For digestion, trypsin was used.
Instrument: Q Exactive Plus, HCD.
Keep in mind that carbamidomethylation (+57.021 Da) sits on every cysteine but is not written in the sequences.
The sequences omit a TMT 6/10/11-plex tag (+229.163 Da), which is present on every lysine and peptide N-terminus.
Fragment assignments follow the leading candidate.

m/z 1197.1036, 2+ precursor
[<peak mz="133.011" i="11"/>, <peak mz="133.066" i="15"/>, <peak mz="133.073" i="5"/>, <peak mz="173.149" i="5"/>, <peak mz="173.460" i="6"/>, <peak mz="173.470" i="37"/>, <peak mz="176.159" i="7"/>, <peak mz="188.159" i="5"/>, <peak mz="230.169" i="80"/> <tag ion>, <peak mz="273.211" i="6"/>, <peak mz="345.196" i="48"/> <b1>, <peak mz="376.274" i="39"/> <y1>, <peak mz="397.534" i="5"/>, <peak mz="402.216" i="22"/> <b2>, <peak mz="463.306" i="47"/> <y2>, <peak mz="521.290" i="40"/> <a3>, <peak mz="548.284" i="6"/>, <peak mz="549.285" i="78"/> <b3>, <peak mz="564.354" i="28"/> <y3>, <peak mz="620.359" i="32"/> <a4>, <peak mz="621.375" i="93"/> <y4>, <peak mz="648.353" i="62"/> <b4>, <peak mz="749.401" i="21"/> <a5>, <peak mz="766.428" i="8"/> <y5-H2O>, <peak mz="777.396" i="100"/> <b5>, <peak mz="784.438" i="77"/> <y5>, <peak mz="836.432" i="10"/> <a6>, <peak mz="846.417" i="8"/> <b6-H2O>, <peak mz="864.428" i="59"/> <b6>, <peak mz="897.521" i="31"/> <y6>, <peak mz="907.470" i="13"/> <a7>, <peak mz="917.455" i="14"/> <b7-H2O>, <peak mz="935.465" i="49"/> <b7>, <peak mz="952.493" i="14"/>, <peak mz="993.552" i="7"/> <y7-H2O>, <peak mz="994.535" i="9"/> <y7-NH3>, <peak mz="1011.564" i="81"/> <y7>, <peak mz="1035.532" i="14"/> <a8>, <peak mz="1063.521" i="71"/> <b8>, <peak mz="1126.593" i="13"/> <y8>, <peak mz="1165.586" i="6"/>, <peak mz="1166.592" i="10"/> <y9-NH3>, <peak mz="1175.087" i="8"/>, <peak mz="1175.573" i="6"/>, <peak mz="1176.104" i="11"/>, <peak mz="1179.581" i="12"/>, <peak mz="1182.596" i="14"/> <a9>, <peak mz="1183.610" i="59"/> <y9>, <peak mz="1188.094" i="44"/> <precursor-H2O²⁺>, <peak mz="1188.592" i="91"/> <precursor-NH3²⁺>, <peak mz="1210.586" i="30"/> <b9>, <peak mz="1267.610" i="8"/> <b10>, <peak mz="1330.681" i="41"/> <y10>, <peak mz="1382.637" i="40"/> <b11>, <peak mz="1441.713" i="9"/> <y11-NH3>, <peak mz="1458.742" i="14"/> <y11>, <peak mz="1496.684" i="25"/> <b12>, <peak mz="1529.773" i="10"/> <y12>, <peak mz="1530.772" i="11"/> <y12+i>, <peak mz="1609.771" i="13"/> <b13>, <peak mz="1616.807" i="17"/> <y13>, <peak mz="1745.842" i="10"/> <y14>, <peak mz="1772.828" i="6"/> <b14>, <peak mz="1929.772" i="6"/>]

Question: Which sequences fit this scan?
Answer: DGFVESAQFGDNLYGTSK (99%)

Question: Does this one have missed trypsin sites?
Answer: No site was missed.

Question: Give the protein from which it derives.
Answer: Guanylate kinase (CTHT_0035690, G0S705, Chaetomium thermophilum), residues 72 to 89.

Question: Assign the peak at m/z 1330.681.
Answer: Peak m/z 1330.681 -> y10: the last 10 residues (FGDNLYGTSK), charge 1+.

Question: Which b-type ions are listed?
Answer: b1, b2, b3, b4, b5, b6, b7, b8, b9, b10, b11, b12, b13 and b14.